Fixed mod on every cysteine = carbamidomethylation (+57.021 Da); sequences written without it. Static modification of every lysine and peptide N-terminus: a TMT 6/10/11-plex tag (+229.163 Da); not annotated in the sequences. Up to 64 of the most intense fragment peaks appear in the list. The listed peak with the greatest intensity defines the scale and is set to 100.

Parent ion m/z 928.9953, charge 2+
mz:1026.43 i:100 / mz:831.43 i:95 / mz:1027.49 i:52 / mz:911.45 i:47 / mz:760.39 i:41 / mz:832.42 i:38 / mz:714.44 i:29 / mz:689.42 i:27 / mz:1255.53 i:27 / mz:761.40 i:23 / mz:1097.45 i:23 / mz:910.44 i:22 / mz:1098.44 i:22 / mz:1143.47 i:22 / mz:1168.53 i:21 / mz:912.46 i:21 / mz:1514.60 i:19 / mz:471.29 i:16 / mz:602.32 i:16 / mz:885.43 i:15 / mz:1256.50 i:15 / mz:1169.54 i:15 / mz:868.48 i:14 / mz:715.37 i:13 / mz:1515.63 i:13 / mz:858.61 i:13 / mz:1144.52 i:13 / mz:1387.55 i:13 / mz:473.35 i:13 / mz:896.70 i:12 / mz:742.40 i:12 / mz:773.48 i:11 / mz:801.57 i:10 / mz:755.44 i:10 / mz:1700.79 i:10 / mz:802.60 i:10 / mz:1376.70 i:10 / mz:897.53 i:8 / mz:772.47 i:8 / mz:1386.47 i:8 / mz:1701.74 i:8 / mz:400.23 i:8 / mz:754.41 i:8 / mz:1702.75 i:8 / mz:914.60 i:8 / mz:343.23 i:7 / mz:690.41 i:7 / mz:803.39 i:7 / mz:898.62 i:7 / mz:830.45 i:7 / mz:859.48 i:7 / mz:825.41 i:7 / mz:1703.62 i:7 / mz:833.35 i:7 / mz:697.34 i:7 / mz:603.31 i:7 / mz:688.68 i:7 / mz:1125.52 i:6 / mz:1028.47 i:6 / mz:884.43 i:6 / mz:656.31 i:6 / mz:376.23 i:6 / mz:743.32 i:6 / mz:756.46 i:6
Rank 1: LGAMSAAPSQPNSQIR (high, 99%)
Mods: only the fixed ones
Molecular formula: C75[13C]4H134N23[15N]O25S
Matched intensity: 71%
Observed mass: 1855.976 Da
Order not fixed by the main ion series: P8-Q10, P11-R16
Peaks accounted for:
1026.43,y(9)
831.43,b(7)
1027.49,y(9) iso1
911.45,y(8)-H2O or b(8)-NH3
760.39,b(6)
832.42,b(7) iso1
714.44,y(6)
689.42,b(5)
1255.53,y(12)
761.40,b(6) iso1
1097.45,y(10)
910.44,b(8)-H2O
1143.47,b(10)
1168.53,y(11)
1514.60,y(15)
471.29,b(3)
602.32,b(4)
1256.50,y(12) iso1
1169.54,y(11) iso1
715.37,y(6) iso1
1515.63,y(15) iso1
1144.52,b(10) iso1
742.40,b(6)-H2O
1386.47,y(13)
400.23,b(2)
343.23,b(1)
690.41,b(5) iso1
825.41,y(7)-NH3
697.34,y(6)-NH3
603.31,b(4) iso1
1125.52,b(10)-H2O
743.32,b(6)-H2O iso1

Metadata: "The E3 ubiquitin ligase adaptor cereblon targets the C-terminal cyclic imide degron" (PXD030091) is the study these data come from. Species in the dataset: Homo sapiens and Bos taurus. Recorded for this sample: strain: HEK293T; material: cells. Peptides were produced with trypsin as the protease. Mass spectrometer Orbitrap Fusion Lumos, fragmentation CID. Expect fragment mass errors of up to 0.5 m/z.